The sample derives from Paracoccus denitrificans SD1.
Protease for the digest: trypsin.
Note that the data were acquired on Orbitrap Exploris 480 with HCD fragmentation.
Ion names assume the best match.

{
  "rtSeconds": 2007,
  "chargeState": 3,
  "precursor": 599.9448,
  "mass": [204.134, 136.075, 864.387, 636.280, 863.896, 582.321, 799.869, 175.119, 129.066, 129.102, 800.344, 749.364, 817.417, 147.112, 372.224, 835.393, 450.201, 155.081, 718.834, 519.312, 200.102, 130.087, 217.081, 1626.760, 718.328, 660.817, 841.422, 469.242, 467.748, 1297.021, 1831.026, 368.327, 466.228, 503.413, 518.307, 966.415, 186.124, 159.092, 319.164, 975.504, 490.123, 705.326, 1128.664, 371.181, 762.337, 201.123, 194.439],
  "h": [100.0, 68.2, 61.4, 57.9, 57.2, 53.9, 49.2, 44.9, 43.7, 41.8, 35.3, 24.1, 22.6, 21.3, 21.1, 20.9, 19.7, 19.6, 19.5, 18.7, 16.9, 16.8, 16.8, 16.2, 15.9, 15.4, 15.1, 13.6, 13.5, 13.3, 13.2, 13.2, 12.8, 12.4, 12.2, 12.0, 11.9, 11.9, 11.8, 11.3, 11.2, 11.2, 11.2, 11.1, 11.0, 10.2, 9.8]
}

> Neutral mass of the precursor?
Applying (m/z − 1.00728) × 3 yields 1796.813 Da.

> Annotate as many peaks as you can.
129.066 (b2), 129.102 (y1-18), 130.087 (y1-17), 136.075 (immonium Y), 147.112 (y1), 159.092 (immonium W), 186.124 (y2-18), 200.102 (b3), 204.134 (y2), 319.164 (y3), 450.201 (y4), 467.748 (y8(2+)), 636.280 (y5), 660.817 (y11(2+)), 718.328 (y12(2+)), 718.834 (y12(2+) 13C), 749.364 (y6), 799.869 (y13(2+)), 863.896 (y15(2+))

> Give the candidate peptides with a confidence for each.
AGAYDDRDGKIWMDGK
How sure: 99%

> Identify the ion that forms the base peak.
What appears at m/z 204.134 is y2, namely the last 2 residues (GK), charge 1+.

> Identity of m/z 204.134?
You are looking at y2 at m/z 204.134, which corresponds to the last 2 residues (GK), charge 1+.

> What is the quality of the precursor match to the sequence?
The m/z should be 599.9457 in theory, so the error is -1.5 ppm.